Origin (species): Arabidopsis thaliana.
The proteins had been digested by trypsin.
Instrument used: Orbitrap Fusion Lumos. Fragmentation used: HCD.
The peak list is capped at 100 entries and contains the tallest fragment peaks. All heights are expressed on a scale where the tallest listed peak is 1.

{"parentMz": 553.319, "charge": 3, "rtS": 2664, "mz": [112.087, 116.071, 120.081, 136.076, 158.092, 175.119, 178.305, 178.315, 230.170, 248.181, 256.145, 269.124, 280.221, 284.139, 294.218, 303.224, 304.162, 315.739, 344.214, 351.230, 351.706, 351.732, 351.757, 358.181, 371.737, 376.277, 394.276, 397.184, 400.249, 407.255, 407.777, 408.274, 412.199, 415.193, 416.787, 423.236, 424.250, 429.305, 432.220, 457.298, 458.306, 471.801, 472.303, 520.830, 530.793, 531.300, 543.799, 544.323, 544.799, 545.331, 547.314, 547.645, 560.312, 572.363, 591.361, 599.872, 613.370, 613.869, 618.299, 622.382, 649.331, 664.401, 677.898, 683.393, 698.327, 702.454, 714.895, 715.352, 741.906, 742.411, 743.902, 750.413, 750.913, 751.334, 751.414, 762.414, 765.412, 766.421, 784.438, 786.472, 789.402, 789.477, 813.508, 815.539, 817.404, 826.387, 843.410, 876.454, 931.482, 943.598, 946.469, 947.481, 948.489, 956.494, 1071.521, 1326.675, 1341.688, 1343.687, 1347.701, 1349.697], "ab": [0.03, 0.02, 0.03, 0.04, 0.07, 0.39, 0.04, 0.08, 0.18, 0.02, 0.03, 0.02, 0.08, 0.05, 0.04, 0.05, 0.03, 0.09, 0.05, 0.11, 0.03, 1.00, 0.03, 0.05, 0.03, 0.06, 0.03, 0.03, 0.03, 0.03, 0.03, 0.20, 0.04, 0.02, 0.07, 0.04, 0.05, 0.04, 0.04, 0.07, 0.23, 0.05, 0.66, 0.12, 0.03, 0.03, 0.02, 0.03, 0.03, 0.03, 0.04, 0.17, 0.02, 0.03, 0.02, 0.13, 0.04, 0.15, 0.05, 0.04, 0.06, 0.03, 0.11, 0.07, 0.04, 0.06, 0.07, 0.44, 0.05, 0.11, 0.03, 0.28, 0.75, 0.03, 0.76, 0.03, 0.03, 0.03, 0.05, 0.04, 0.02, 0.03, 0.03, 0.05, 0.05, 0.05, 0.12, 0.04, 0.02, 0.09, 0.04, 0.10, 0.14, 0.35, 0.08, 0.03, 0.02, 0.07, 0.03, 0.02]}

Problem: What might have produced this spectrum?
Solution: (+229.16)-K(+229.16)DIQPWQER [near certain]

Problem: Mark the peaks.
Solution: 351.73 b2 2+; 472.30 b4 2+; 715.35 y5; 175.12 y1; 956.49 y7; 408.27 b3 2+; 230.17 cleaved tag; 547.65 prec-NH3 3+; 613.87 b6 2+; 520.83 b5 2+; 843.41 y6; 677.90 b7 2+; 943.60 b4; 1071.52 y8; 158.09 y1-NH3; 702.45 b2; 358.18 y5 2+; 618.30 y4; 284.14 PW internal; 815.54 b3; 826.39 y6-NH3; 698.33 y5-NH3; 412.20 QPW internal; 294.22 b1 2+; 547.31 prec-H2O 3+; 432.22 y3; 112.09 imm. R-NH3; 304.16 y2; 256.15 PW-CO internal; 415.19 y3-NH3

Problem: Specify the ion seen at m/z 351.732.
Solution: Ion b2 2+ is the peak at m/z 351.732: the first 2 residues (KD), charge 2+.